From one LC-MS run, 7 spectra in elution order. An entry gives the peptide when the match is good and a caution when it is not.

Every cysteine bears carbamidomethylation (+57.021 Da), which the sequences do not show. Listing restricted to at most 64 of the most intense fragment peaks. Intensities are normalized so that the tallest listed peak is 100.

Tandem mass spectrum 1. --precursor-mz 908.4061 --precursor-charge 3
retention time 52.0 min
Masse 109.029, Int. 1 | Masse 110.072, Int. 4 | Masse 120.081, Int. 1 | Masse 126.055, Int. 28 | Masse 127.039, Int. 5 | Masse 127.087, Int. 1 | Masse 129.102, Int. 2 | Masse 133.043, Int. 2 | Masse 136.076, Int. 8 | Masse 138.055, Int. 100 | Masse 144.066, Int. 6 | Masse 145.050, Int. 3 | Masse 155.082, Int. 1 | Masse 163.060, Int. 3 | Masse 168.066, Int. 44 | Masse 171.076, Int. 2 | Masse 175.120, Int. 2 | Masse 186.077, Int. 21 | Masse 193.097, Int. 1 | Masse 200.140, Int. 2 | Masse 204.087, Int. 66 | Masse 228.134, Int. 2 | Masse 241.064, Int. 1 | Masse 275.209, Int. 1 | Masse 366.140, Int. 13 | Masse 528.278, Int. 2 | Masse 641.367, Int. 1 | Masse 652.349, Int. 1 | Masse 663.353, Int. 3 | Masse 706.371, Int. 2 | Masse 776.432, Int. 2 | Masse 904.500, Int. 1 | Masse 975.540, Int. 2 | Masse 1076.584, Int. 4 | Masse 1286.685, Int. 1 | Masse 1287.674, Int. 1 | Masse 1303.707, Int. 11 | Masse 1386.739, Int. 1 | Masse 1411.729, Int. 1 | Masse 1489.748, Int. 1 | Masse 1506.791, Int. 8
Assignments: y2 at 275.209, y5 at 663.353, y6 at 776.432, y7 at 904.500, y8 at 975.540, y9 at 1076.584, b2 at 228.134, b5 at 528.278, b6 at 641.367, y1-H2O at 129.102, a2 at 200.140, oxonium HexNAc fragment at 138.055, oxonium HexNAc fragment at 144.066, oxonium HexNAc-2H2O at 168.066, oxonium HexNAc-H2O at 186.077, oxonium HexNAc at 204.087, oxonium HexHexNAc at 366.140, Y0++ at 652.349, Y0 at 1303.707, Y1 at 1506.791, immonium C(cam) at 133.043
Peptide: N(HexNAc3Hex5)ITAQICIDKK
Probability correct: 0.90
Modifications: an N-glycan of composition HexNAc3Hex5 on N1
Bond coverage: 6 of 10
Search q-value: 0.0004
Protein's organism: Mus musculus

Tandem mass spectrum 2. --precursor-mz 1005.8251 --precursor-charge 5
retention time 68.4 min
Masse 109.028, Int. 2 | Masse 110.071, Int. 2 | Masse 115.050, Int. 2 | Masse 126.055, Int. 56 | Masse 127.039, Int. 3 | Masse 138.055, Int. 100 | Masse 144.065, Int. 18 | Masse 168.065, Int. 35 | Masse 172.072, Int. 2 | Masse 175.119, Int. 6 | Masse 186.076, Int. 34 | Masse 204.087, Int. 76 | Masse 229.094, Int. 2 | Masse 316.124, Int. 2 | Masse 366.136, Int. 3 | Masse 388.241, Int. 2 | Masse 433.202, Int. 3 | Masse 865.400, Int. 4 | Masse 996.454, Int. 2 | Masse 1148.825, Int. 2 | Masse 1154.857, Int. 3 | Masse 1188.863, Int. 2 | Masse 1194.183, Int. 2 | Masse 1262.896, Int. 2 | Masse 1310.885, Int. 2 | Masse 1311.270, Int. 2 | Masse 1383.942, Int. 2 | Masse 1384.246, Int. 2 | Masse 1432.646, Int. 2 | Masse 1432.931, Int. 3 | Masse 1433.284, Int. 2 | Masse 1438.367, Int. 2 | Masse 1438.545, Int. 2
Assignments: no assignments
Peptide: none found

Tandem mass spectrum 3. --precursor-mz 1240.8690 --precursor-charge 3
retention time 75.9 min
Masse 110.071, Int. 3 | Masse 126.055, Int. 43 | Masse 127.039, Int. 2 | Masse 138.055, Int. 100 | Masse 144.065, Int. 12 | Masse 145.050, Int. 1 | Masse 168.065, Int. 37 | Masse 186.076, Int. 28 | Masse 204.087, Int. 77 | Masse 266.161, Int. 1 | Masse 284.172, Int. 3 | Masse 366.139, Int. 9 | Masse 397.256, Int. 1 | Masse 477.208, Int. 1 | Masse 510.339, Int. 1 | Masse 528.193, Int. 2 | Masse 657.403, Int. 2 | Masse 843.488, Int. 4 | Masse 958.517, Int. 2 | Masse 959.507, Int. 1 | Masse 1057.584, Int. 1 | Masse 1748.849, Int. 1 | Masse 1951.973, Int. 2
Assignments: no assignments
Peptide: unassigned

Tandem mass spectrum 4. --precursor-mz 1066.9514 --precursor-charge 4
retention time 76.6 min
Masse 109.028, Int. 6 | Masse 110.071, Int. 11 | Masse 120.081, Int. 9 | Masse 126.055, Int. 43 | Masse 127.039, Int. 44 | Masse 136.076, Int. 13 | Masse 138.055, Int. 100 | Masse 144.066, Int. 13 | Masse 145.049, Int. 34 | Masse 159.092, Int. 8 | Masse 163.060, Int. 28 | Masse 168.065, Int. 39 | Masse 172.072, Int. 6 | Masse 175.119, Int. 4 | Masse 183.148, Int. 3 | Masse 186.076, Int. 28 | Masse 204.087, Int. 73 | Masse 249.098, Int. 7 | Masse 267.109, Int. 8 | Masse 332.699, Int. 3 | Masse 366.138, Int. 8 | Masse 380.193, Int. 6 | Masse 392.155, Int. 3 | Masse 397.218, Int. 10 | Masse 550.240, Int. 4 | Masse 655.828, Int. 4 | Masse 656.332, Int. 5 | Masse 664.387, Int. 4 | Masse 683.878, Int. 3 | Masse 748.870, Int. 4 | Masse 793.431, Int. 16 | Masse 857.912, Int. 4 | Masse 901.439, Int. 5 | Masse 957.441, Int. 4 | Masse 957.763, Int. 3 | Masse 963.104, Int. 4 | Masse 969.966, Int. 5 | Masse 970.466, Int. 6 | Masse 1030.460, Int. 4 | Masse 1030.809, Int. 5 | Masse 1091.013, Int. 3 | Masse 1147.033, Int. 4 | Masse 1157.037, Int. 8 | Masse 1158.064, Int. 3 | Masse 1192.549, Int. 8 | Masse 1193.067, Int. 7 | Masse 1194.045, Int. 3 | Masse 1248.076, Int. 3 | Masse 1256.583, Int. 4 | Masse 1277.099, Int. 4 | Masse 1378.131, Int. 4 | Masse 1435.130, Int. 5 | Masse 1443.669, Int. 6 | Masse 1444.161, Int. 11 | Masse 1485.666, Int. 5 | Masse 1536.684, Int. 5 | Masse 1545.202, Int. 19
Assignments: y1 at 175.119, y5 at 664.387, y5++ at 332.699, y6 at 793.431, y6++ at 397.218, y11++ at 655.828, y12++ at 748.870, y14++ at 857.912, y15++ at 901.439, y16++ at 969.966, y19++ at 1091.013, y21++ at 1248.076, b2 at 172.072, b4 at 392.155, oxonium HexNAc fragment at 138.055, oxonium HexNAc fragment at 144.066, oxonium HexNAc-2H2O at 168.065, oxonium HexNAc-H2O at 186.076, oxonium HexNAc at 204.087, oxonium HexHexNAc at 366.138, Y1+++ at 1030.460, Y0++ at 1443.669, Y1++ at 1545.202, immonium H at 110.071, immonium F at 120.081, immonium Y at 136.076, immonium W at 159.092, y11++ iso1 at 656.332, y16++ iso1 at 970.466, Y0++ iso1 at 1444.161
Peptide: GNYGWQAGN(HexNAc2Hex6)HSAFWGMTLDEGIRYR
Probability correct: 0.90
Modifications: an N-glycan of composition HexNAc2Hex6 on N9
Bond coverage: 11 of 24
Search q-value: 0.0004
Protein's organism: Mus musculus

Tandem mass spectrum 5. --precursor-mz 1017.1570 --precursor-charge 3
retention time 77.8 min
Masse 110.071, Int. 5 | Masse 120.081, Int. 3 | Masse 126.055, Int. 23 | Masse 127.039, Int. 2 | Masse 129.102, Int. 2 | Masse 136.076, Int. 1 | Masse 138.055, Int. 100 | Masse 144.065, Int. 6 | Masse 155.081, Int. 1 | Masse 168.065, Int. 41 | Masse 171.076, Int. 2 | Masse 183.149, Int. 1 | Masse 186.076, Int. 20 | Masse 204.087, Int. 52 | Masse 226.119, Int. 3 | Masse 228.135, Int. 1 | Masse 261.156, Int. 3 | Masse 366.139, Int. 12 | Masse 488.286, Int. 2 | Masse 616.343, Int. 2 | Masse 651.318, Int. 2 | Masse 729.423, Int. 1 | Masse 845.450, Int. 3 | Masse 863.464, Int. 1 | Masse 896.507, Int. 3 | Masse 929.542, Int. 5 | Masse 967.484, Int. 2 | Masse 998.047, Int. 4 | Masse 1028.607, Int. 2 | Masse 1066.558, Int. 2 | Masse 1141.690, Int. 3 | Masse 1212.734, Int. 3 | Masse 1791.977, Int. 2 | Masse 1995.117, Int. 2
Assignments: y2 at 261.156, y4 at 488.286, y5 at 616.343, y6 at 729.423, y8 at 929.542, y9 at 1028.607, y10 at 1141.690, y11 at 1212.734, b2 at 228.135, b6 at 651.318, b8 at 863.464, y1-H2O at 129.102, b8-H2O at 845.450, oxonium HexNAc fragment at 138.055, oxonium HexNAc fragment at 144.065, oxonium HexNAc-2H2O at 168.065, oxonium HexNAc-H2O at 186.076, oxonium HexNAc at 204.087, oxonium HexHexNAc at 366.139, Y0++ at 896.507, Y1++ at 998.047, Y0 at 1791.977, Y1 at 1995.117, immonium H at 110.071
Peptide: IN(HexNAc3Hex4)NTHALVSLLQNLNK
Probability correct: 0.90
Modifications: an N-glycan of composition HexNAc3Hex4 on N2
Bond coverage: 9 of 15
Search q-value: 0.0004
Protein's organism: Mus musculus

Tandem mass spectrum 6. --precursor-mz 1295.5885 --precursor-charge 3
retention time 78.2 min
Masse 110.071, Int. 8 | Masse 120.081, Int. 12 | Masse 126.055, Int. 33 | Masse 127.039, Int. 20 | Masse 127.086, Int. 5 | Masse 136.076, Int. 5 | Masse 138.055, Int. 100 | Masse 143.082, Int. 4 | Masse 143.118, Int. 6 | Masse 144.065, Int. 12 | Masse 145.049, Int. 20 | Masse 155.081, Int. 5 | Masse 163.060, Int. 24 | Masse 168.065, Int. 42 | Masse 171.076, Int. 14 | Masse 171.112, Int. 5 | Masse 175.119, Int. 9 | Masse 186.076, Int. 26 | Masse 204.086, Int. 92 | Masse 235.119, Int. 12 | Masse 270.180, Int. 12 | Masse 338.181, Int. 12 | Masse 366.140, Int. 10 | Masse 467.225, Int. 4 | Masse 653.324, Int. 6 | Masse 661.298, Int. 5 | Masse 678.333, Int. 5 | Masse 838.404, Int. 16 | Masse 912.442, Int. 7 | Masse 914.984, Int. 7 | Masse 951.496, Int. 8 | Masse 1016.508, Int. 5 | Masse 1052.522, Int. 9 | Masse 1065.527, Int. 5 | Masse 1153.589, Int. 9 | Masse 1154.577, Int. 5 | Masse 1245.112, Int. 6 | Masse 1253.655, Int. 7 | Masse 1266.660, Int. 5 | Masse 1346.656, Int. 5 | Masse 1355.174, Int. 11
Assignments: y1 at 175.119, y2 at 338.181, y3 at 467.225, y5 at 653.324, y7 at 838.404, y8 at 951.496, y9 at 1052.522, y10 at 1153.589, y11 at 1266.660, y16++ at 914.984, b2 at 171.112, b3 at 270.180, b6 at 678.333, b8 at 912.442, b6-NH3 at 661.298, a2 at 143.118, oxonium HexNAc fragment at 138.055, oxonium HexNAc fragment at 144.065, oxonium HexNAc-2H2O at 168.065, oxonium HexNAc-H2O at 186.076, oxonium HexNAc at 204.086, oxonium HexHexNAc at 366.140, Y0++ at 1253.655, Y1++ at 1355.174, int PH at 235.119, immonium H at 110.071, immonium Y at 136.076
Peptide: GLVMNYPHITN(HexNAc2Hex6)LTTLGQSVEYR
Probability correct: 0.90
Modifications: an N-glycan of composition HexNAc2Hex6 on N11
Bond coverage: 13 of 21
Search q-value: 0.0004
Protein's organism: Mus musculus

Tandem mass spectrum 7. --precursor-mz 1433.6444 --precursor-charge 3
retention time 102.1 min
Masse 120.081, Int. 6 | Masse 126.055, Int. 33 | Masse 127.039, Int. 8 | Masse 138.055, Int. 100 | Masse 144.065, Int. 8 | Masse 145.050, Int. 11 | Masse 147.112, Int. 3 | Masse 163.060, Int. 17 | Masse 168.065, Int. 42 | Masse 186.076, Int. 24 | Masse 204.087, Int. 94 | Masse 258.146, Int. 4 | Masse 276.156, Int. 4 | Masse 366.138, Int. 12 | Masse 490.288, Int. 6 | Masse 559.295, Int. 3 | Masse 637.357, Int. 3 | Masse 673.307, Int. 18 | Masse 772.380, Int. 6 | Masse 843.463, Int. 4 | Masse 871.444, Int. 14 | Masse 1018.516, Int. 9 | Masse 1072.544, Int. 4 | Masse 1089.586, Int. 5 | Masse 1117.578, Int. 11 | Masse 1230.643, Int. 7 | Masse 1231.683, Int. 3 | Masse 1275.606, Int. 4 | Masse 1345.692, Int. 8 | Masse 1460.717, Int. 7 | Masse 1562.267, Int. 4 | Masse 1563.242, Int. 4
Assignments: y1 at 147.112, y2 at 276.156, y4 at 490.288, y5 at 637.357, y9 at 1072.544, b6 at 673.307, b7 at 772.380, b8 at 871.444, b9 at 1018.516, b10 at 1117.578, b10++ at 559.295, b12 at 1345.692, y2-H2O at 258.146, a10 at 1089.586, oxonium HexNAc fragment at 138.055, oxonium HexNAc fragment at 144.065, oxonium HexNAc-2H2O at 168.065, oxonium HexNAc-H2O at 186.076, oxonium HexNAc at 204.087, oxonium HexHexNAc at 366.138, Y0++ at 1460.717, Y1++ at 1562.267, immonium F at 120.081
Peptide: RCGALDVVFVIDSSESIGYTN(HexNAc2Hex6)FTLEK
Probability correct: 0.90
Modifications: an N-glycan of composition HexNAc2Hex6 on N21
Bond coverage: 11 of 25
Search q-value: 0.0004
Protein's organism: Mus musculus

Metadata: Sampled organism(s): Mus musculus. The study maps site-specific N-glycoforms across six mouse tissues (kidney, liver, pancreas, spleen, stomach, testis) to compare glycan heterogeneity between tissues. It uses an MS1-based glycopeptide detection method (Glyco-RIDGE). Glycopeptides were desialylated and some were fractionated on reversed-phase (ODS) before LC-MS. Sample conditions: material: stomach. Digestion was done with trypsin. Instrument used: LTQ Orbitrap Velos.